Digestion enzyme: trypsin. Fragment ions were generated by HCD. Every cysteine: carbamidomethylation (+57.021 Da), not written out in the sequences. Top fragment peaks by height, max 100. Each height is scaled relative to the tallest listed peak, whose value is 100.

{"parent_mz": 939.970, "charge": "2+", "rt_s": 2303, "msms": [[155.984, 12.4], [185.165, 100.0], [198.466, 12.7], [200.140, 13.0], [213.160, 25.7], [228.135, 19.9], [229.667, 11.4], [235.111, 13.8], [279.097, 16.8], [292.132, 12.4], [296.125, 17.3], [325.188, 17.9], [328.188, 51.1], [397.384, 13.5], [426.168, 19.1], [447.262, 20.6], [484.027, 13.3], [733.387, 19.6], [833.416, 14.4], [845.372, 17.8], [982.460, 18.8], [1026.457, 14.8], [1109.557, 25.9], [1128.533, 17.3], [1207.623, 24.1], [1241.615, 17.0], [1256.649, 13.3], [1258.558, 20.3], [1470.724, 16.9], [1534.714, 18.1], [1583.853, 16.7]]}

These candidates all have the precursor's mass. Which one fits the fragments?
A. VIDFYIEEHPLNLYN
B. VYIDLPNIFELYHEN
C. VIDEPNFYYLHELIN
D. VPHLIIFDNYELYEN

VIDFYIEEHPLNLYN, candidate A.

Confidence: very strong
Assigned peaks: 185.165 -> a2 | 328.188 -> b3 | 213.160 -> b2 | 228.135 -> internal LN | 733.387 -> y6 | 426.168 -> internal DFY | 982.460 -> y8-NH3 | 1534.714 -> y12-NH3 | 325.188 -> internal PLN | 1128.533 -> y9 | 296.125 -> y2 | 1241.615 -> y10 | 1470.724 -> b12 | 279.097 -> y2-NH3 | 200.140 -> internal LN-CO